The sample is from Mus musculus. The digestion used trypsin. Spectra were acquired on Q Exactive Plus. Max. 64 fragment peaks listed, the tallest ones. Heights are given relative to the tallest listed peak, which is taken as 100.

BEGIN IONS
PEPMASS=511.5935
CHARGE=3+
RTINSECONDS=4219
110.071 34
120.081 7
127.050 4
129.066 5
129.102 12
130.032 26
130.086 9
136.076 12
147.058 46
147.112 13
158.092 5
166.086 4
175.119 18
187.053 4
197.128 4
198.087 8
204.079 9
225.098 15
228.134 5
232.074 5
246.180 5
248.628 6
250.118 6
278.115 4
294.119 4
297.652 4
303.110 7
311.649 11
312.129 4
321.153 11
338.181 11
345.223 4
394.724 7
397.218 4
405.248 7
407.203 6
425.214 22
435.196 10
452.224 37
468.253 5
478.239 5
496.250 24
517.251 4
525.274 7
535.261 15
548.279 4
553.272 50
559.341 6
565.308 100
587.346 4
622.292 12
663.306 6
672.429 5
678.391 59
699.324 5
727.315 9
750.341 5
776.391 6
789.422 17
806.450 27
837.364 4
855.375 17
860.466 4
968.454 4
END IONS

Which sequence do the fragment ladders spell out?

A neutral mass of 1531.759 Da follows from the precursor at m/z 511.5935 with charge 3+.

Beginning at water plus a proton (19.018), read the y ions from the C-terminus:
y1 175.119: +156.101 = R
y2 338.181: +163.062 = Y
y3 452.224: +114.043 = N
y4 565.308: +113.084 = L/I
y5 678.391: +113.083 = L/I
y6 806.450: +128.059 = Q
What remains between the final y ion and the whole peptide (MH+)? 726.32 = a gap of unknown composition

The b series is read from the N-terminus and starts from a proton (1.007):
b2 225.098: +224.091 = a gap (could be H + S, in either order)
b3 312.129: +87.031 = S
b4 425.214: +113.085 = L/I
b5 496.250: +71.036 = A
b6 553.272: +57.022 = G
b? 727.315: +174.043 = a gap of unknown composition
b? 855.375: +128.060 = Q
b? 968.454: +113.079 = L/I

Sequence with mass gaps: [224.091 Da]SLAG[174.043 Da]QLLNYR. L = Leu or Ile.

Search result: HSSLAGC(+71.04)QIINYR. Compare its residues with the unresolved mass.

- HS: calculated 224.091, observed 224.091
- C(+71.04): calculated 174.046, observed 174.043
Whole peptide: calculated 1531.757 Da, measured 1531.759.

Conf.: strong
Peak identities:
- y4, 565.31
- y5, 678.39
- b6, 553.27
- y3, 452.22
- imm H, 110.07
- y6, 806.45
- b5, 496.25
- b4, 425.21
- y1, 175.12
- y6-NH3, 789.42
- b8, 855.38
- b6-H2O, 535.26
- b2, 225.10
- imm Y, 136.08
- y2, 338.18
- y2-NH3, 321.15
- y3-NH3, 435.20
- internal GC(+71.04)-CO, 204.08
- b7, 727.32
- internal C(+71.04)Q, 303.11
- a6, 525.27
- internal NY-CO, 250.12
- b4-H2O, 407.20
- b5^2, 248.63
- internal AG, 129.07
- y1-NH3, 158.09
- a5, 468.25
- a7, 699.32
- b5-H2O, 478.24
- internal IN, 228.13
- internal GC(+71.04), 232.07
- a4, 397.22
- y4-NH3, 548.28
- b3, 312.13
- b8-H2O, 837.36
- b9, 968.45
- internal NY, 278.12
- b3-H2O, 294.12